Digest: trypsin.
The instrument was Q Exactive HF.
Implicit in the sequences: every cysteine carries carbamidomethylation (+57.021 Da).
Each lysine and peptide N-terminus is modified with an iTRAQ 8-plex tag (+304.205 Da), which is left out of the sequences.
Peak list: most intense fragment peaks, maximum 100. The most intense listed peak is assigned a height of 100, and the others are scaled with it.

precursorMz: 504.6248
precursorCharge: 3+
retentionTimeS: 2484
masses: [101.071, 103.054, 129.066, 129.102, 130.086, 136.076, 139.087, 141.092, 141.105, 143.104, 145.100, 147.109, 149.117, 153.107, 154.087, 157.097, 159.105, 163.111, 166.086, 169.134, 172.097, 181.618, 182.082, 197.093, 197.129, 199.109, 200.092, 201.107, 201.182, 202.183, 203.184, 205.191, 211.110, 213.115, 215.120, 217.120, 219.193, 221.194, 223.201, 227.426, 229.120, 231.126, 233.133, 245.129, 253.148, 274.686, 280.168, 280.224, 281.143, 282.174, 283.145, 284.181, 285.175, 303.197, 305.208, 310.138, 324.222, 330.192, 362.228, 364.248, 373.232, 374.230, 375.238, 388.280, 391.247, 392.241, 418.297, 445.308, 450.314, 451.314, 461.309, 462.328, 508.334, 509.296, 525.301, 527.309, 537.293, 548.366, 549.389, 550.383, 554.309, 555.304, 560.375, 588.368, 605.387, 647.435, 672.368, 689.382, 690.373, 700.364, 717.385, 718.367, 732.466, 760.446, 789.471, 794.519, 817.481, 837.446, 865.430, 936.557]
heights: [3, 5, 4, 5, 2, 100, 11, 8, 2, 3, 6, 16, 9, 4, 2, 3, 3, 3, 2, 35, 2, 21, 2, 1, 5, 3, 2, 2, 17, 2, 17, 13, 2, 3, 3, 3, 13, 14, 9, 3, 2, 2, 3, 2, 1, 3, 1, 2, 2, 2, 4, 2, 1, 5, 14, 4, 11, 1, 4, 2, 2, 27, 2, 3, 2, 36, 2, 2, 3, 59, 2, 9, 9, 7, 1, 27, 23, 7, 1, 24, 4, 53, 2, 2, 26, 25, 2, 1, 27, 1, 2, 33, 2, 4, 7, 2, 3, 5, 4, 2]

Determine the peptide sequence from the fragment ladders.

Precursor m/z = 504.6248, charge = 3+, neutral mass = 1510.853 Da.

y-ion series, C-terminus onward, starting at 19.018 (water plus a proton):
y1 451.314: +432.296 = K(+304.21)
y2 550.383: +99.069 = V
y3 647.435: +97.052 = P
Whole peptide (MH+) minus the last y ion: 864.42 = an unread stretch

The b-ion series, read from the N-terminus, with a start of 1.007 (one proton):
b1 392.241: +391.234 = S with the terminal +304.21
b2 555.304: +163.063 = Y
b3 718.367: +163.063 = Y
b4 865.430: +147.063 = F
Step from the final b ion to the whole peptide (MH+ - H2O): 628.42 = an unread stretch

matched_peptide = SYYFPVK; calculated_mass = 1510.865 Da.

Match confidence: 99%
Fragment annotation: 136.076 = immonium Y, 169.134 = internal PV-CO, 197.129 = internal PV, 305.208 = cleaved tag, 324.222 = y3++, 364.248 = a1, 392.241 = b1, 451.314 = y1, 527.309 = a2, 537.293 = b2-H2O, 550.383 = y2, 555.304 = b2, 647.435 = y3, 690.373 = a3, 700.364 = b3-H2O, 718.367 = b3, 865.430 = b4